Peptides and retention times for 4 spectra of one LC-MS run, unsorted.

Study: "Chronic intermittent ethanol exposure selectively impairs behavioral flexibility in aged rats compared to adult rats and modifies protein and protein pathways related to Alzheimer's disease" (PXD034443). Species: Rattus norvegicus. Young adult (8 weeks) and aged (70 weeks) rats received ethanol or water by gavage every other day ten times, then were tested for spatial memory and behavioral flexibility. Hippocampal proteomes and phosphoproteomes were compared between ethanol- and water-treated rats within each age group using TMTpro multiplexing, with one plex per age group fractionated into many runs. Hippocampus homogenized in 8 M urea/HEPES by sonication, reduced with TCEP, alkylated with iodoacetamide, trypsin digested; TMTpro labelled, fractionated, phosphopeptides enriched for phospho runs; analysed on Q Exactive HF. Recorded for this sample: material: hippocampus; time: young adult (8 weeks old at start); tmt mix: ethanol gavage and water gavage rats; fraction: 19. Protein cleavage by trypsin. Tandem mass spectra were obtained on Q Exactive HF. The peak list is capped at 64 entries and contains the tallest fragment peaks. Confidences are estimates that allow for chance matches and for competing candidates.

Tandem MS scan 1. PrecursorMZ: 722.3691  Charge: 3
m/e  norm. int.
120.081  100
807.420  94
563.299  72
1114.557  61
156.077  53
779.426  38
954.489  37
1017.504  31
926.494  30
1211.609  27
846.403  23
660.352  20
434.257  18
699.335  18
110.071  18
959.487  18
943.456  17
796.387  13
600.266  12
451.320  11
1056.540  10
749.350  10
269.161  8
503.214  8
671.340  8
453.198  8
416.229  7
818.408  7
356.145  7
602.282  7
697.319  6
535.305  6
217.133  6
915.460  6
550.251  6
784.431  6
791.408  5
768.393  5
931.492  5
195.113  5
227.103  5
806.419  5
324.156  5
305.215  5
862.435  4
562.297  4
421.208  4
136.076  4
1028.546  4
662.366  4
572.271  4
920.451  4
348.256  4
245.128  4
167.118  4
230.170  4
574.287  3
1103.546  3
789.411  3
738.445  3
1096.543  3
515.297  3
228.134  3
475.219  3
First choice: (tmtpro)-EEPFFPPPEEFVFIH
ID confidence: 99%
Ion assignments:
110.071: imm H
120.081: imm F
156.077: y1
167.118: internal PP-CO
195.113: internal PP
217.133: internal PF-CO
227.103: internal EP
245.128: internal PF
269.161: y2
305.215: whole tag
324.156: internal PPE
356.145: internal PEE
416.229: y3
421.208: internal PPPE
434.257: b1
453.198: internal PPEE
503.214: internal PEEF
515.297: y4
535.305: a2
550.251: internal PPPEE
563.299: b2
600.266: internal PPEEF
602.282: internal PEEFV
660.352: b3
662.366: y5
697.319: internal PPPEEF
699.335: internal PPEEFV
749.350: internal PEEFVF
779.426: a4
789.411: b4-H2O
791.408: y6
807.420: b4
920.451: y7
926.494: a5
954.489: b5
1017.504: y8
1096.543: y9-H2O
1114.557: y9
1211.609: y10
Retention time: 101.3 min

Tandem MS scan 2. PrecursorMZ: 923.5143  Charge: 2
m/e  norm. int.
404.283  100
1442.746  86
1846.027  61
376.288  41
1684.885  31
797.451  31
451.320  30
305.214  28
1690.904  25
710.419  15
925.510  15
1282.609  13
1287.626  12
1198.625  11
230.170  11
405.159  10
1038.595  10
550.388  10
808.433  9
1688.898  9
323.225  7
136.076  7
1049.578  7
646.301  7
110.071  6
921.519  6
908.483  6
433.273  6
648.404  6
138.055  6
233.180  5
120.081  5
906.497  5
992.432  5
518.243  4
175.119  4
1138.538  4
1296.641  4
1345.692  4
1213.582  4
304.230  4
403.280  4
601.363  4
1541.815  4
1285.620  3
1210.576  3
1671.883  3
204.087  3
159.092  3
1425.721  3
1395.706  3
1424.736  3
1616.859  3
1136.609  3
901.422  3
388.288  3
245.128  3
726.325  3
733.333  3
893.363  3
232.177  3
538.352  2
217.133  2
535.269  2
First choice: (tmtpro)-VPFC(cam)LQSC(cam)VK(tmtpro)
ID confidence: 99%
Ion assignments:
120.081: imm F
217.133: internal PF-CO
245.128: internal PF
305.214: whole tag
376.288: a1
404.283: b1
405.159: internal PFC(cam)
451.320: y1
518.243: internal PFC(cam)L
550.388: y2
646.301: internal PFC(cam)LQ
648.404: b3
710.419: y3
733.333: internal PFC(cam)LQS
797.451: y4
808.433: b4
908.483: y5-NH3
921.519: b5
925.510: y5
1038.595: y6
1049.578: b6
1136.609: b7
1198.625: y7
1296.641: b8
1345.692: y8
1395.706: b9
1424.736: y9-H2O
1425.721: y9-NH3
1442.746: y9
1846.027: p
Retention time: 74.4 min

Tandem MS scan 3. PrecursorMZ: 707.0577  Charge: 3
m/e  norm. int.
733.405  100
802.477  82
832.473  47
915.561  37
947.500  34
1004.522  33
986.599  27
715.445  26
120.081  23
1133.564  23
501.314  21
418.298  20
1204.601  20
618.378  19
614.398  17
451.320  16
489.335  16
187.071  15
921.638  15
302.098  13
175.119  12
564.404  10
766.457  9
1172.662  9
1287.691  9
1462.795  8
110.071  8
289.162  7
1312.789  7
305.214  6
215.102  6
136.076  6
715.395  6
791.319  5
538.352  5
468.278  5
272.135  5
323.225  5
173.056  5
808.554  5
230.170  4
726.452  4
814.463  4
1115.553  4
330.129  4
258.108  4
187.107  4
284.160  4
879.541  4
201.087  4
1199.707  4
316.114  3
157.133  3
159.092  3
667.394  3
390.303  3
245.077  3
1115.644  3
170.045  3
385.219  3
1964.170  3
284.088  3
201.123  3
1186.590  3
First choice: (tmtpro)-IAEDVDGEALSTLVLNR
ID confidence: 99%
Ion assignments:
173.056: internal DG
175.119: y1
187.071: internal GE
187.107: internal DV-CO
201.087: internal AE
201.123: internal LS
215.102: internal DV
245.077: internal ED
258.108: internal GEA
272.135: y2-NH3
284.088: internal DGE-H2O
289.162: y2
302.098: internal DGE
305.214: whole tag
316.114: internal AED
330.129: internal DVD
385.219: y3-NH3
390.303: a1
418.298: b1
489.335: b2
501.314: y4
614.398: y5
618.378: b3
715.395: b4-H2O
715.445: y6
733.405: b4
802.477: y7
814.463: b5-H2O
832.473: b5
915.561: y8
947.500: b6
986.599: y9
1004.522: b7
1115.553: b8-H2O
1115.644: y10
1133.564: b8
1172.662: y11
1186.590: b9-H2O
1204.601: b9
1287.691: y12
Retention time: 90.3 min

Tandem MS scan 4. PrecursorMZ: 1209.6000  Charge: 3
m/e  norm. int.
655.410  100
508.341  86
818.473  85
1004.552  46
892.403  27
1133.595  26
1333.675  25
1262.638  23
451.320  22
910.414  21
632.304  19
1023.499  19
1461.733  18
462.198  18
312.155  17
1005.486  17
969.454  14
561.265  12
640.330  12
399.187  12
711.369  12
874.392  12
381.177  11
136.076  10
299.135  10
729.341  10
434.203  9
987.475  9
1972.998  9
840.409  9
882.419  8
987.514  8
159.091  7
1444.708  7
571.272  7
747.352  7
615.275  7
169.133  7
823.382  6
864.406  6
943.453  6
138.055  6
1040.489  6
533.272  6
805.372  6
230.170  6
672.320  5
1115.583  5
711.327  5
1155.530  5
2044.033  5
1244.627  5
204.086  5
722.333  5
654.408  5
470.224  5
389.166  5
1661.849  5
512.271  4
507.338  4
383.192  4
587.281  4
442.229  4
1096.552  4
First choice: SLTTGETGYIPSNYVAPVDSIQAEEWYFGK(tmtpro)
ID confidence: 99%
Ion assignments:
136.076: imm Y
159.091: imm W
299.135: internal PSN
312.155: internal PVD
383.192: internal APVD
389.166: internal TTGE
399.187: internal PVDS
442.229: b5-H2O
451.320: y1
462.198: internal PSNY
508.341: y2
512.271: internal PVDSI
561.265: internal PSNYV
571.272: b6-H2O
632.304: internal PSNYVA
640.330: internal PVDSIQ
655.410: y3
672.320: b7-H2O
729.341: b8-H2O
747.352: b8
818.473: y4
882.419: a9
892.403: b9-H2O
910.414: b9
1004.552: y5
1005.486: b10-H2O
1023.499: b10
1115.583: y6-H2O
1133.595: y6
1244.627: y7-H2O
1262.638: y7
1333.675: y8
1444.708: y9-NH3
1461.733: y9
1661.849: y11
1972.998: y14
2044.033: y15
Retention time: 96.3 min